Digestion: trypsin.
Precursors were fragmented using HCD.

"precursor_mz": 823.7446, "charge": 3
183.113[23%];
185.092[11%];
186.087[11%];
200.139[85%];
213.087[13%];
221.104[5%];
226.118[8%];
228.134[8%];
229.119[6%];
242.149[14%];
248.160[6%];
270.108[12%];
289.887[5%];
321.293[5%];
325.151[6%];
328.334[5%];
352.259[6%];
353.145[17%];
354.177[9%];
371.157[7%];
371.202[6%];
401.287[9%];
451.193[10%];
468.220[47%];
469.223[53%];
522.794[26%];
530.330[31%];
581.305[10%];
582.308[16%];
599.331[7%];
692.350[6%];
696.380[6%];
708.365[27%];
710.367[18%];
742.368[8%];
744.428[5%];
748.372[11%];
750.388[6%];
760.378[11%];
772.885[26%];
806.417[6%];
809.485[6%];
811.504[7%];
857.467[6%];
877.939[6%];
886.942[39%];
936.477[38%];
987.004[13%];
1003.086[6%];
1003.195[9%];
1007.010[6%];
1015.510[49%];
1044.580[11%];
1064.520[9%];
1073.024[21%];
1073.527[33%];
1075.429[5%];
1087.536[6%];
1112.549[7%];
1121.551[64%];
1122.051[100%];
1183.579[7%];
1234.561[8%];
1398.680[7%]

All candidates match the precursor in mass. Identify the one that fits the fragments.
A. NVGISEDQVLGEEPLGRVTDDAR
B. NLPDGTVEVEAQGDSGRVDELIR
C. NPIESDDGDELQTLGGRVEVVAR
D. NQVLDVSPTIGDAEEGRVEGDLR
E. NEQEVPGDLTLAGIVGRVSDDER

B.

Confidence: high
Annotation: 185.092 is PD-CO internal | 186.087 is QG internal | 200.139 is a2 | 213.087 is PD internal | 228.134 is b2 | 229.119 is VE internal | 270.108 is PDG internal | 371.157 is PDGT internal | 371.202 is RVD internal | 401.287 is y3 | 522.794 is y9²⁺ | 530.330 is y4 | 708.365 is y13²⁺ | 744.428 is y6 | 772.885 is y14²⁺ | 877.939 is y16-H2O²⁺ | 886.942 is y16²⁺ | 936.477 is y17²⁺ | 987.004 is y18²⁺ | 1015.510 is y19²⁺ | 1044.580 is y9 | 1064.520 is y20-NH3²⁺ | 1073.024 is y20²⁺ | 1073.527 is y20²⁺+i | 1112.549 is y21-H2O²⁺ | 1121.551 is y21²⁺ | 1122.051 is y21²⁺+i